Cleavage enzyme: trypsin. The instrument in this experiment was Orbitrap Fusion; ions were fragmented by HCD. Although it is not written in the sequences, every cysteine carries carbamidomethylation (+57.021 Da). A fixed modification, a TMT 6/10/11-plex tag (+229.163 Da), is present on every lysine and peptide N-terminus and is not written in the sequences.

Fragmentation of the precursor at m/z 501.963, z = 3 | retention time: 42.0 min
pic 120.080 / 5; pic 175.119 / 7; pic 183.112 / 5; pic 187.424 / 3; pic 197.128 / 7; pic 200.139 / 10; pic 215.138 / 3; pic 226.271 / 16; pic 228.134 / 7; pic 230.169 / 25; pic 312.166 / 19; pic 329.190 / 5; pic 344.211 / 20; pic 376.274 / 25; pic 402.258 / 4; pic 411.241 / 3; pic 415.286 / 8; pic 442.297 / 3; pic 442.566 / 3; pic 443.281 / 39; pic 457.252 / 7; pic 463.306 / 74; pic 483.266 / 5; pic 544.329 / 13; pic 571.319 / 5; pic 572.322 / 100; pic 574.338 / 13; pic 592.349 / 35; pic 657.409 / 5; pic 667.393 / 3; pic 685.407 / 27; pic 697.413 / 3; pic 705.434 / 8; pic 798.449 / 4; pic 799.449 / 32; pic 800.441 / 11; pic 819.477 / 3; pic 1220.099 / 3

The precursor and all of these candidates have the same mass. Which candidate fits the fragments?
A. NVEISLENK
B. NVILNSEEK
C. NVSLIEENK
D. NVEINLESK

Answer: D
Ion types: b and y; matched: 6 for A, 3 for B, 3 for C and 10 for D.

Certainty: 99%
Labelled peaks:
mz,ion
376.274,y1+
463.306,y2+
592.349,y3+
705.434,y4+
819.477,y5+
344.211,b1+
443.281,b2+
572.322,b3+
685.407,b4+
799.449,b5+
574.338,y3-H2O+
667.393,b4-H2O+
415.286,a2+
544.329,a3+
657.409,a4+
200.139,internal IN-CO
228.134,internal IN
230.169,cleaved tag